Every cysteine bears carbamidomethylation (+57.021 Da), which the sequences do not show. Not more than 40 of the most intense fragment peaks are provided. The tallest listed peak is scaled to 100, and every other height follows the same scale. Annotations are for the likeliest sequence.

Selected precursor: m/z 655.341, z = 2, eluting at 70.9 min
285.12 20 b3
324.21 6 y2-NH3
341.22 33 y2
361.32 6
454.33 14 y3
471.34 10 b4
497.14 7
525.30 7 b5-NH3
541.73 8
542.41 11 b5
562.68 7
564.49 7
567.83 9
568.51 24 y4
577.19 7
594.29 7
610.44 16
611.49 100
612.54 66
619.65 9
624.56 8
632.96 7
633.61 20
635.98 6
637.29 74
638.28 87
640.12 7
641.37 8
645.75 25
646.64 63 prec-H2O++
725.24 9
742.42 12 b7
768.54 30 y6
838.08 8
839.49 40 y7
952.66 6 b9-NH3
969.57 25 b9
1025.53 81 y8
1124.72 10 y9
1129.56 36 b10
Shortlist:
* NAVWALSNLCR[Label:13C(6)], 99%
Calculated mass: 1308.6704 Da
Explained intensity: 46%
Backbone bonds with an ion: 8 of 10
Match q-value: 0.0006
Neutral mass: 1308.667 Da

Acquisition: Sample from Mus musculus. Recorded for this sample: strain: TtT/GF; material: cultured cells; silac mix: vehicle (light) and TGFβ (heavy); fraction: fraction 18. Digest: trypsin. Mass spectrometer used: LTQ Orbitrap. Fragment masses are of low resolution, good to about 0.5 m/z.